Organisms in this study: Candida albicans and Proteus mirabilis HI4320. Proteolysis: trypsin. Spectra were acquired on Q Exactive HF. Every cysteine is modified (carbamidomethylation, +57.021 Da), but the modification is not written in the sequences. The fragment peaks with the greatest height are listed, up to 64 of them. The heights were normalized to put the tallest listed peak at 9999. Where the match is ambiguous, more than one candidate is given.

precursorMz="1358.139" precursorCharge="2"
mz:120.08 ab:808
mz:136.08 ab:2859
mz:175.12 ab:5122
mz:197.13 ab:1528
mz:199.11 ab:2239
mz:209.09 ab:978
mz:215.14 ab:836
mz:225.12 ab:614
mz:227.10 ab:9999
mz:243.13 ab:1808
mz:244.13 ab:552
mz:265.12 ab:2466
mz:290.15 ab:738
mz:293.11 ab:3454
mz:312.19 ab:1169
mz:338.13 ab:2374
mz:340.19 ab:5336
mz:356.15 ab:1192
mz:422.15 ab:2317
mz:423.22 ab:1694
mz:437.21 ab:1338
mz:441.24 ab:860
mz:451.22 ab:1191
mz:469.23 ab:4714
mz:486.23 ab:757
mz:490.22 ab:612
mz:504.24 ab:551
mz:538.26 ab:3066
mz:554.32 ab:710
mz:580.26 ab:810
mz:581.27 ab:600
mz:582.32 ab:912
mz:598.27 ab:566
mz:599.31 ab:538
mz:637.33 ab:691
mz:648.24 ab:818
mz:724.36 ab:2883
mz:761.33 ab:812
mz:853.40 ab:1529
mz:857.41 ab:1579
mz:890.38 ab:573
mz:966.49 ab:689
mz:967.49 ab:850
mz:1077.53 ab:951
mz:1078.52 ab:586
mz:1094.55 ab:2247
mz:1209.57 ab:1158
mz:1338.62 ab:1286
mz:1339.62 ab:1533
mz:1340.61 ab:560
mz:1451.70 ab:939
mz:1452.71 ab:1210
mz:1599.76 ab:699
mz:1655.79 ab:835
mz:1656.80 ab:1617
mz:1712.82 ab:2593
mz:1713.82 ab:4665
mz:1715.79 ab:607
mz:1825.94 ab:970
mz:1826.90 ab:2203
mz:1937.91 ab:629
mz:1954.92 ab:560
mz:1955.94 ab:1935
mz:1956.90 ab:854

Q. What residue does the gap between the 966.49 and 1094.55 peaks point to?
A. A gap of 128.06 fits glutamine (Q), residue mass 128.06.

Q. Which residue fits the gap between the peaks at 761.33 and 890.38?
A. The gap equals 129.05 and corresponds to glutamate (E), which has a residue mass of 129.04.

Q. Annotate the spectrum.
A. 175.12 is y1, 290.15 is y2, 437.21 is y3, 538.26 is y4, 637.33 is y5, 724.36 is y6, 853.40 is y7, 966.49 is y8, 1094.55 is y9, 1209.57 is y10, 1338.62 is y11, 1451.70 is y12, 1655.79 is y14, 1712.82 is y15, 1954.92 is y17, 293.11 is b2, 422.15 is b3, 648.24 is b5, 761.33 is b6, 890.38 is b7, 1937.91 is y17-NH3, 265.12 is a2, 338.13 is internal EEP-H2O, 340.19 is internal PEI, 356.15 is internal EEP, 469.23 is internal EPEI, 120.08 is imm(F), 136.08 is imm(Y), 1339.62 is y11 iso1, 1452.71 is y12 iso1, 1656.80 is y14 iso1, 1713.82 is y15 iso1

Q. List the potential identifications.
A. YEEPEIELGGFIEDQIESVTFDR
Certainty: secure, 99%

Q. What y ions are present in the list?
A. y1, y2, y3, y4, y5, y6, y7, y8, y9, y10, y11, y12, y14, y15 and y17.

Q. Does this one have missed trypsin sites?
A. Missed cleavages: none.

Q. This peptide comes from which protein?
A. Transcription termination/antitermination protein NusA (nusA, B4F2B8, Proteus mirabilis), residues 82 to 104.